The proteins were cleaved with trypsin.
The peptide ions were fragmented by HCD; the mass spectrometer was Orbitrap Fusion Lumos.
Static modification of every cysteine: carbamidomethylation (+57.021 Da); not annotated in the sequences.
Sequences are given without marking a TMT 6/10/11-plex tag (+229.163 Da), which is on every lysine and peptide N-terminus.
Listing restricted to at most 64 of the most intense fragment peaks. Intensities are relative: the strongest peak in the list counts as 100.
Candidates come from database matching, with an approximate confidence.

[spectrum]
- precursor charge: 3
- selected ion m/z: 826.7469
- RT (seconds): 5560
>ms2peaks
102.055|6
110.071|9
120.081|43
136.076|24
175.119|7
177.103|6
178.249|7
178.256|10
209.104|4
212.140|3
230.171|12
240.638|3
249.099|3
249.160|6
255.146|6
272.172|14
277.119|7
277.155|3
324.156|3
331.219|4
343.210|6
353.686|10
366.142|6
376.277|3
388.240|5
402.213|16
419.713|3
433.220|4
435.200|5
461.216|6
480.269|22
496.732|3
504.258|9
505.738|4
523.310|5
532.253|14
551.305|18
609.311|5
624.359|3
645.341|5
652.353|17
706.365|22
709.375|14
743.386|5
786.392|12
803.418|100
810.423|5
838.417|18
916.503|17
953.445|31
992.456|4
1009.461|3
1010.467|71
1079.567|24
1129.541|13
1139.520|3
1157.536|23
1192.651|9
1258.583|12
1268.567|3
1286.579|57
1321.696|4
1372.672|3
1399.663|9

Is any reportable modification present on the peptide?
No, there is none to report.

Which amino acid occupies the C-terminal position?
Arginine, R.

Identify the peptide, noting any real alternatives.
TGYTGEDGFEIYLPPEHAPR 99%

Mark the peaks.
102.06 immonium E, 110.07 immonium H, 120.08 immonium F, 136.08 immonium Y, 175.12 y1, 209.10 internal HA, 230.17 whole tag, 240.64 y4^2+, 249.16 internal IY-CO, 255.15 y2-NH3, 272.17 y2, 277.12 internal FE, 277.16 internal IY, 324.16 internal PPE, 331.22 b1, 343.21 y3, 353.69 y6^2+, 388.24 b2, 402.21 y7^2+, 435.20 internal PEHA, 461.22 internal PPEH, 480.27 y4, 523.31 a3, 532.25 internal PPEHA, 551.31 b3, 609.31 y5, 624.36 a4, 652.35 b4, 706.37 y6, 709.38 b5, 786.39 y7-NH3, 803.42 y7, 810.42 a6, 838.42 b6, 916.50 y8, 953.45 b7, 992.46 b8-H2O, 1010.47 b8, 1079.57 y9, 1129.54 a9, 1139.52 b9-H2O, 1157.54 b9, 1192.65 y10, 1258.58 a10, 1268.57 b10-H2O, 1286.58 b10, 1321.70 y11, 1399.66 b11

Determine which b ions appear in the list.
b1, b2, b3, b4, b5, b6, b7, b8, b9, b10 and b11.

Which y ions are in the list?
y1, y2, y3, y4, y5, y6, y7, y8, y9, y10 and y11.

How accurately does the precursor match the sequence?
Against the calculated m/z of 826.7428, the error is +4.9 ppm.